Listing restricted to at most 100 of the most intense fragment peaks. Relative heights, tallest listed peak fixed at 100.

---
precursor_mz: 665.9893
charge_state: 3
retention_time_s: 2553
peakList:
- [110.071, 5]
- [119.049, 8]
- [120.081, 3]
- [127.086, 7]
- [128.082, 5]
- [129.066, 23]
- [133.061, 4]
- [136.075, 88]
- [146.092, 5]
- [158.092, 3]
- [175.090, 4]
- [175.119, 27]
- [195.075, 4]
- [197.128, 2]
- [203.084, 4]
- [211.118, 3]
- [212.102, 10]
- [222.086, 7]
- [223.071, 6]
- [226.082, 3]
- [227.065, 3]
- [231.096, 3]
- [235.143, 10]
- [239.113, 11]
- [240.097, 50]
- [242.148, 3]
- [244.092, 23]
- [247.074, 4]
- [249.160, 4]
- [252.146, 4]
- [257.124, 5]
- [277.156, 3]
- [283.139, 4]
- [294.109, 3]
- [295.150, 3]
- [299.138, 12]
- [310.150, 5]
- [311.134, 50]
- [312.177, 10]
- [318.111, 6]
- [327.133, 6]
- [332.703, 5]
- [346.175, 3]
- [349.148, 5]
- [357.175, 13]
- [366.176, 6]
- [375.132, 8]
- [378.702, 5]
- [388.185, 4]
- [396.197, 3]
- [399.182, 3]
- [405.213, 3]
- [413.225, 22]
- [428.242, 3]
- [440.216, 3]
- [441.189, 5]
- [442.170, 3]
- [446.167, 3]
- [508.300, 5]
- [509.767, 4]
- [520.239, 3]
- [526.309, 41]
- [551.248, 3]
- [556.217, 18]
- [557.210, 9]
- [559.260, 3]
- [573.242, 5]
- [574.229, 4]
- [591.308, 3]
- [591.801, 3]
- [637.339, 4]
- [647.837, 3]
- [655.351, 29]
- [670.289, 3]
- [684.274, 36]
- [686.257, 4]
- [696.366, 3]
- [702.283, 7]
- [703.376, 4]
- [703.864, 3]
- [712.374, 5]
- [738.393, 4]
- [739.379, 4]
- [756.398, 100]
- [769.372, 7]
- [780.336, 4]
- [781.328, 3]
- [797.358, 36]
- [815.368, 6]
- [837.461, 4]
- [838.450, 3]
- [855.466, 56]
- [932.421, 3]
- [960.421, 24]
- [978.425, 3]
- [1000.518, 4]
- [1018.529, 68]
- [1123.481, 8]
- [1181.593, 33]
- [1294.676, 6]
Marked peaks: [(756.398, "y6"), (136.075, "imm. Y"), (1018.529, "y8"), (855.466, "y7"), (311.134, "b3-NH3"), (240.097, "b2-NH3"), (526.309, "y4"), (797.358, "b7-H2O"), (684.274, "b6-H2O"), (1181.593, "y9"), (655.351, "y5"), (175.119, "y1"), (960.421, "b8-H2O"), (244.092, "int DQ"), (413.225, "y3"), (556.217, "b5-H2O"), (357.175, "int DQL"), (299.138, "int YY-CO"), (239.113, "b2-H2O"), (312.177, "y2"), (1123.481, "b9-H2O"), (375.132, "int MDQ"), (702.283, "b6"), (327.133, "int YY"), (815.368, "b7"), (318.111, "int AMD"), (1294.676, "y10"), (441.189, "b4-H2O"), (110.071, "imm. H"), (310.150, "b3-H2O"), (378.702, "y6^2"), (257.124, "b2"), (508.300, "y4-H2O"), (739.379, "y6-NH3"), (247.074, "int MD"), (249.160, "int LY-CO"), (175.090, "int AM-CO"), (738.393, "y6-H2O"), (637.339, "y5-H2O"), (1000.518, "y8-H2O"), (837.461, "y7-H2O"), (203.084, "int AM"), (509.767, "y8^2"), (574.229, "b5"), (520.239, "int DQLY"), (295.150, "y2-NH3"), (277.156, "int LY"), (231.096, "int TE"), (446.167, "int QAMD"), (405.213, "int QLY"), (838.450, "y7-NH3"), (242.148, "int QL"), (442.170, "b4-NH3"), (158.092, "y1-NH3"), (428.242, "y7^2"), (396.197, "y3-NH3"), (978.425, "b8"), (440.216, "int LYY"), (647.837, "y10^2")]
Best match: QQAMDQLYYVTELTHR, 0.99
Formula: C87H134N24O28S | Theoretical neutral mass: 1994.9520 Da | Error: -3.0 ppm | Explained intensity: 82% | Precursor neutral mass: 1994.946 Da | Order not fixed by the main ion series: A3-D5

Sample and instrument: This one is from Homo sapiens. The experiment used HCD for fragmentation.